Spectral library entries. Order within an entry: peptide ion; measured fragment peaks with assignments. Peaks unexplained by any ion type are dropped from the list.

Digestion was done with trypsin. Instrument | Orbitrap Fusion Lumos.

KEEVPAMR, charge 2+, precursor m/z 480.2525
175.12|429 y1
240.13|81 b2-H2O
457.22|161 y4-NH3
474.25|530 y4
573.32|282 y5
684.34|135 y6-H2O
702.36|605 y6
831.40|999 y7
P(correct): 99%

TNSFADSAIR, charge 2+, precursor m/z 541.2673
120.08|189 imm(F)
175.12|438 y1
285.12|103 b3-H2O
446.27|516 y4
561.30|411 y5
632.34|999 y6
779.41|435 y7
866.44|897 y8
P(correct): 99%